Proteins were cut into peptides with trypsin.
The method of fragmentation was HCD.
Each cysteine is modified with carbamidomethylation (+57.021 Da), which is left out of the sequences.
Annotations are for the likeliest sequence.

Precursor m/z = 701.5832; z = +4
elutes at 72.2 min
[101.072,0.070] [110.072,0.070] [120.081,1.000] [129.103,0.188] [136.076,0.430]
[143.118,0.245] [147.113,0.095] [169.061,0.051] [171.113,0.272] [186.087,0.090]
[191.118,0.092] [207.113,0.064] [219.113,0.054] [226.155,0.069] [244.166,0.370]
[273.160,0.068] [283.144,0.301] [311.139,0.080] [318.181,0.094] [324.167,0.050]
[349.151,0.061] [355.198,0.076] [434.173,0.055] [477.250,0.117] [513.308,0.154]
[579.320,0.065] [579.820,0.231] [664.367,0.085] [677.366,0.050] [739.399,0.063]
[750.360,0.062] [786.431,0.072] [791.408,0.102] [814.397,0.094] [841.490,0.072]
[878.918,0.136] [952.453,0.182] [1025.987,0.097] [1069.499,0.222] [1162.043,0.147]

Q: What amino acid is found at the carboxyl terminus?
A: Lysine, written K.

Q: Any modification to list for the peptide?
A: No modifications to list.

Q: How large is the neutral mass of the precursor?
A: M = (m/z − 1.00728) × 4 = 2802.304 Da.

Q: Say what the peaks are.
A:
| m/z | ion |
|---|---|
| 120.081 | immonium F |
| 136.076 | immonium Y |
| 244.166 | y2 |
| 283.144 | internal-FY-CO |
| 171.113 | b2 |
| 143.118 | a2 |
| 1069.499 | y17^2+ |
| 129.103 | y1-H2O |
| 952.453 | y15^2+ |
| 1162.043 | y19^2+ |
| 878.918 | y14^2+ |
| 1025.987 | y16^2+ |
| 147.113 | y1 |
| 814.397 | y13^2+ |
| 318.181 | b3 |
| 191.118 | internal-AF-CO |
| 186.087 | internal-GQ |
| 664.367 | y5 |
| 311.139 | internal-FY |
| 355.198 | y3-H2O |
| 101.072 | immonium Q |
| 226.155 | y2-H2O |
| 349.151 | internal-YGQ |
| 219.113 | internal-AF |

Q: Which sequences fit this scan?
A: VAFYGQSFFEEEDGKEYIYKEPK
ID confidence: very high, 99%
Other contenders: nothing close

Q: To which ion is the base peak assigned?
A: The peak at m/z 120.081 comes from immonium F, that is, the immonium ion of phenylalanine.

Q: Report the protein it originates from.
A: Dedicator of cytokinesis protein 11 (DOCK11, Q5JSL3), residues 1766 to 1788.